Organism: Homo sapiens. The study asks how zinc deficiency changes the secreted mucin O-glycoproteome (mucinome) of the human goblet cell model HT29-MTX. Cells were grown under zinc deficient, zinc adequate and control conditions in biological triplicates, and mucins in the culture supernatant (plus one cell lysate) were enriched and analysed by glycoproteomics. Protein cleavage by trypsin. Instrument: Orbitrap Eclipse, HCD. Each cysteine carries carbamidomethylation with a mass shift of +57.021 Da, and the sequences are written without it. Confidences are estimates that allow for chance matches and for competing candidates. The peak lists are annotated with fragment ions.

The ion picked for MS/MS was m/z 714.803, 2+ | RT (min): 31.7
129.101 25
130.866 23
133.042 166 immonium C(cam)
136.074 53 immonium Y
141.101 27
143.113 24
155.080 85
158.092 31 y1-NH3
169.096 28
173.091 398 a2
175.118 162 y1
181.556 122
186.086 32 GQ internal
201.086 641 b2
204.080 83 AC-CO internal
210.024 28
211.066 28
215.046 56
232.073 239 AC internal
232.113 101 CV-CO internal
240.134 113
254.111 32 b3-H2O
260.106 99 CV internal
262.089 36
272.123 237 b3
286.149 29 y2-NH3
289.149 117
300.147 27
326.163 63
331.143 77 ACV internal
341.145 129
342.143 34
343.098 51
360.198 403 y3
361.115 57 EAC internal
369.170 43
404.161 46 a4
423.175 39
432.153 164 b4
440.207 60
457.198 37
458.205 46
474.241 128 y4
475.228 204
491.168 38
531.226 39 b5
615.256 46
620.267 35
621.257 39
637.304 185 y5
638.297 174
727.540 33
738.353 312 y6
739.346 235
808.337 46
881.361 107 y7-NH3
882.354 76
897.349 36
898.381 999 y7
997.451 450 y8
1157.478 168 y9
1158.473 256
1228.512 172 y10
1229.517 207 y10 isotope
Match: AEACVCTYNGQR
Chance of being right: 0.99
Monoisotopic mass: 1427.5922 Da
Explained intensity: 70%
Bond coverage: 9 of 11
From protein: Mucin-5AC (MUC5AC, P98088)
Order not fixed by the main ion series: A1-E2, G10-Q11